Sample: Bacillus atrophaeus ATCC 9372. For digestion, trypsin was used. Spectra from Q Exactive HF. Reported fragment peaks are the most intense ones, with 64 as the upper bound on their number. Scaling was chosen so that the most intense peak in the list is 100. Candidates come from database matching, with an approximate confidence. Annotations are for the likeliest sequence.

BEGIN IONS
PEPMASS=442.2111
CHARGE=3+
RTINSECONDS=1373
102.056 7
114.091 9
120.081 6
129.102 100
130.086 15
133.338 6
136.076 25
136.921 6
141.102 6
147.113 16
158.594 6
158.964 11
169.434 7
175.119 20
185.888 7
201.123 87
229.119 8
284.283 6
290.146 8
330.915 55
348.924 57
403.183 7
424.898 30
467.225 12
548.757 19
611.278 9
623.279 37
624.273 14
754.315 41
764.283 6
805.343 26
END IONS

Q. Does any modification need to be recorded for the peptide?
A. No, none.

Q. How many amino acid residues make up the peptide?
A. A total of 11 residues.

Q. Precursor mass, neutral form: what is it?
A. It comes to 1323.611 Da, via (m/z − 1.00728) × 3.

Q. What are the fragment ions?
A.
  102.056 imm(E)
  129.102 y1-H2O
  130.086 y1-NH3
  136.076 imm(Y)
  147.113 y1
  201.123 a2
  229.119 b2
  403.183 y7^2+
  467.225 y8^2+
  548.757 y9^2+
  611.278 y5
  805.343 y7

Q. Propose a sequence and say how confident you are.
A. DIYKGHDGYEK
Probability correct: 99%

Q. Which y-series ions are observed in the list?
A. y1, y5, y7, y8 and y9.

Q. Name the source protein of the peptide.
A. Response regulator aspartate phosphatase (BATR1942_09930, A0ABN3ZBF2), residues 155 to 165.